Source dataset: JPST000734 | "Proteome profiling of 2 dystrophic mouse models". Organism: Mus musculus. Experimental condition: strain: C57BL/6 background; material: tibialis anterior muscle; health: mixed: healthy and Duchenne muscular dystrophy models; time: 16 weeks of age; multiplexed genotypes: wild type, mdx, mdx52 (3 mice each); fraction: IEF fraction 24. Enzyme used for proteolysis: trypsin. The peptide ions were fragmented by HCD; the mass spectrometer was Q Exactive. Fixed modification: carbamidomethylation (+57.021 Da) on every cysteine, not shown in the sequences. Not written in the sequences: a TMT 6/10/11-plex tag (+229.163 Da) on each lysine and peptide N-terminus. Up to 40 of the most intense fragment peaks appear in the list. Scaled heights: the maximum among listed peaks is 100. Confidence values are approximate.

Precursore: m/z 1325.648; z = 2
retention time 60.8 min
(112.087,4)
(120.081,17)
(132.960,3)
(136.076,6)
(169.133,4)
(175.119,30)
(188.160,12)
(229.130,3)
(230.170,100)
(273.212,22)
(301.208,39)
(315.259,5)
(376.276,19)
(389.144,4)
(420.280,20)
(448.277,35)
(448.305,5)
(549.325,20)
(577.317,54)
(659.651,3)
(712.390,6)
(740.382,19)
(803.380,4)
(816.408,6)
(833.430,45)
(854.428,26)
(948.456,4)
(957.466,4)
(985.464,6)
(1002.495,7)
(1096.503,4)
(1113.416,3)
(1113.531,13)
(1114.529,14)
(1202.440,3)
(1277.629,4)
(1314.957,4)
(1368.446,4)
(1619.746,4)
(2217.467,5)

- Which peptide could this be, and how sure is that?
  AFEYNMQIFSELDQAGSMLAR
Match confidence: high, 90%
Other contenders: AFEYNMQIFSELDQASGMLAR (very low, 10%)
The order of two neighbouring residues is in doubt.

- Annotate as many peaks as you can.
  y(1) at 175.119; y(8) at 833.430; y(9) at 948.456; b(1) at 301.208; b(2) at 448.277; b(3) at 577.317; b(4) at 740.382; b(5) at 854.428; b(6) at 985.464; b(7) at 1113.531; y(2)-NH3 at 229.130; y(8)-NH3 at 816.408; b(7)-NH3 at 1096.503; a(1) at 273.212; a(2) at 420.280; a(3) at 549.325; a(4) at 712.390; a(6) at 957.466; R-NH3 immonium at 112.087; F immonium at 120.081; Y immonium at 136.076; tag ion at 230.170; b(7) isotope at 1114.529

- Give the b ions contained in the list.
  b1, b2, b3, b4, b5, b6 and b7.